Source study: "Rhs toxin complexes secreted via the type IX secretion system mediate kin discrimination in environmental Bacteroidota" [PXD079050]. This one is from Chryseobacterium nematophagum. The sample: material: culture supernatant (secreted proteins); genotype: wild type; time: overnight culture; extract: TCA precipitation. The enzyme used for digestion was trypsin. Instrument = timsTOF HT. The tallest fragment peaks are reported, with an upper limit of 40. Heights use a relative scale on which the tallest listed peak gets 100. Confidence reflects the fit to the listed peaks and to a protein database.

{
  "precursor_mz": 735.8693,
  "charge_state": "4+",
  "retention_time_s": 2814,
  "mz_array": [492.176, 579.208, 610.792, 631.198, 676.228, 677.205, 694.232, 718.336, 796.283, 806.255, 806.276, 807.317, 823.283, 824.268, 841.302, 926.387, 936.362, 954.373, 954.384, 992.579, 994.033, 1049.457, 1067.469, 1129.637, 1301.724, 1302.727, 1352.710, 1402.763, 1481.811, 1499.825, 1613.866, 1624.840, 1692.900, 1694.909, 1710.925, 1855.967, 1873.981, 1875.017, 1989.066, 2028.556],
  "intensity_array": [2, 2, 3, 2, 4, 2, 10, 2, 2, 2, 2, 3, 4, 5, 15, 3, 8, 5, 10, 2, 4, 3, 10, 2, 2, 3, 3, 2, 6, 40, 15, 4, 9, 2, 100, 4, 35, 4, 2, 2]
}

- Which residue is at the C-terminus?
  It is lysine (K).

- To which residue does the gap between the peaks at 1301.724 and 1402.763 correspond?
  A gap of 101.039 fits threonine (T), residue mass 101.048.

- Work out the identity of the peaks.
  {"992.579": "y(8)+", "1129.637": "y(9)+", "1301.724": "y(11)+", "1402.763": "y(12)+", "1499.825": "y(13)+", "1613.866": "y(14)+", "1710.925": "y(15)+", "1873.981": "y(16)+", "994.033": "y(17)++", "579.208": "b(5)+", "694.232": "b(6)+", "841.302": "b(7)+", "954.384": "b(8)+", "1067.469": "b(9)+", "1481.811": "y(13)-H2O+", "1692.900": "y(15)-H2O+", "1855.967": "y(16)-H2O+", "676.228": "b(6)-H2O+", "677.205": "b(6)-NH3+", "823.283": "b(7)-H2O+", "824.268": "b(7)-NH3+", "1049.457": "b(9)-H2O+", "926.387": "a(8)+", "492.176": "internal NDDF", "1302.727": "y(11)+ isotope"}

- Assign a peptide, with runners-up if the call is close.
  FSDNDDFIIYPNPTTAHQDIFIKTK (99%)

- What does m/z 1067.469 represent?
  Identity of m/z 1067.469: b(9)+ - the first 9 residues (FSDNDDFII), charge 1+.

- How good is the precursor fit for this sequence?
  Computed m/z 735.8658, giving +4.7 ppm error.